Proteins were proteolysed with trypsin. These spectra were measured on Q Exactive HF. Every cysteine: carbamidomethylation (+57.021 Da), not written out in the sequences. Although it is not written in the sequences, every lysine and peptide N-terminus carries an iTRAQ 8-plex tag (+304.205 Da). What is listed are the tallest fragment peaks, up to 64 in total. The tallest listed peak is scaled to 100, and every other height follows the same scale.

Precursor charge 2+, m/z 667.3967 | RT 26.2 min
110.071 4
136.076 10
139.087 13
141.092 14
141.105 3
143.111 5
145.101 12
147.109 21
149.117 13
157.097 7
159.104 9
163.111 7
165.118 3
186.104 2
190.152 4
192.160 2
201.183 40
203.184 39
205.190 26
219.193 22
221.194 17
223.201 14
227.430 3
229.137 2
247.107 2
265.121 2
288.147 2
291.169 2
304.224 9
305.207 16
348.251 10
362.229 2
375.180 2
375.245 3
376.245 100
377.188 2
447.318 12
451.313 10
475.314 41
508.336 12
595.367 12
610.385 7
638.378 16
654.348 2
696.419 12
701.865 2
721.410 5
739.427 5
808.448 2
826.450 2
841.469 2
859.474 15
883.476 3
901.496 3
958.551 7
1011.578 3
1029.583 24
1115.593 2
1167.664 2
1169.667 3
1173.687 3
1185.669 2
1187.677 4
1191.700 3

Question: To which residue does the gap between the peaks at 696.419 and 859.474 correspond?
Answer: Observed difference: 163.055. Matching residue: tyrosine (Y). Residue mass: 163.063.

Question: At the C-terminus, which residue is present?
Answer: Lysine [K].

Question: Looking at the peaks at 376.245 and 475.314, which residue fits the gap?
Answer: Peak-to-peak difference 99.069; matches valine (V), residue mass 99.068.

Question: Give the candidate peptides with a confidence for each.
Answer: AVYTSGK - very strong, 99%

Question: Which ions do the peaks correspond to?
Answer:
376.245  b1
475.314  b2
638.378  b3
859.474  y5
696.419  y4
447.318  a2
595.367  y3
508.336  y2
136.076  Y immonium
451.313  y1
348.251  a1
610.385  a3
958.551  y6
739.427  b4
721.410  b4-H2O
883.476  b6
808.448  b5-H2O
826.450  b5
841.469  y5-H2O

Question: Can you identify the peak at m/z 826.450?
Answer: It is b5 at m/z 826.450: the first 5 residues (AVYTS), charge 1+.

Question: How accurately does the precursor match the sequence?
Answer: Against the calculated m/z of 667.4004, the error is -5.6 ppm.

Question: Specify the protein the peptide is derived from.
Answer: DNA replication licensing factor MCM6 (A0A8C2NDS4), residues 416 to 422; number of other genes with the same peptide: 4.